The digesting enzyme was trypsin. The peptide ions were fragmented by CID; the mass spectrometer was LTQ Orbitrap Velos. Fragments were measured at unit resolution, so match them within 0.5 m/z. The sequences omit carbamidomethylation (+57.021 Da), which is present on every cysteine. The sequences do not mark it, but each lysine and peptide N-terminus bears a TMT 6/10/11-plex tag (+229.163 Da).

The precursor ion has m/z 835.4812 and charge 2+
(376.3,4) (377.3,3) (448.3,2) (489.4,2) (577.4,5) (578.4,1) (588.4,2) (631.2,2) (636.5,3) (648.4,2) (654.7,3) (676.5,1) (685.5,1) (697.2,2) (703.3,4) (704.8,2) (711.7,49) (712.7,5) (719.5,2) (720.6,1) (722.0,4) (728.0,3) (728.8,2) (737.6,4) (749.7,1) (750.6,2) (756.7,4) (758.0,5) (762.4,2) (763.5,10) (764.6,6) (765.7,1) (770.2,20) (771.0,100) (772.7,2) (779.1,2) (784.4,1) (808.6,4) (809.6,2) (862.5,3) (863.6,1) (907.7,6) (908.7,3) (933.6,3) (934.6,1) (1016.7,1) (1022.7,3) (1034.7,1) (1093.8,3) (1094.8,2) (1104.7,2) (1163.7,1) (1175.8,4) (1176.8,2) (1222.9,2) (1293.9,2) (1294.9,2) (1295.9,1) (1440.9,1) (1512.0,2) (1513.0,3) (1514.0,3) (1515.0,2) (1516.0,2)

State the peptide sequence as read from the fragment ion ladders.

The 2+ precursor at m/z 835.4812 corresponds to a neutral mass of 1668.948 Da.

y series, read from the C-terminus, starting from water plus a proton (19.018):
y1 376.3: +357.3 = K(+229.16)
y2 489.4: +113.1 = L/I
y3 636.5: +147.1 = F
y4 737.6: +101.1 = T
y5 808.6: +71.0 = A
y6 907.7: +99.1 = V
y7 1022.7: +115.0 = D
y8 1093.8: +71.1 = A
Step from the final y ion to the whole peptide (MH+): 576.2 = residues not identified by this step

Stepping through the b ions from the N-terminus, beginning from a proton (1.007):
b? 577.4: +576.4 = residues not identified by this step
b? 648.4: +71.0 = A
b? 763.5: +115.1 = D
b? 862.5: +99.0 = V
b? 933.6: +71.1 = A
b? 1294.9: +361.3 = residues not identified by this step
Mass difference, last b ion to MH+ minus H2O: 357.0 = K(+229.16)

These singly charged ions give only part of the sequence: <576.4>ADVATFLK. L = Leu or Ile.

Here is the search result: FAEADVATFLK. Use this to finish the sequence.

576.4: (tmt)-FAE, 576.311 by calculation
The peptide's calculated mass is 1668.949 Da.

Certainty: 99%
Marked peaks: 376.3 y1, 489.4 y2, 577.4 b3, 578.4 b3 iso1, 636.5 y3, 648.4 b4, 737.6 y4, 763.5 b5, 764.6 b5 iso1, 808.6 y5, 809.6 y5 iso1, 862.5 b6, 863.6 b6 iso1, 907.7 y6, 908.7 y6 iso1, 933.6 b7, 934.6 b7 iso1, 1022.7 y7, 1093.8 y8, 1094.8 y8 iso1, 1294.9 b10, 1295.9 b10 iso1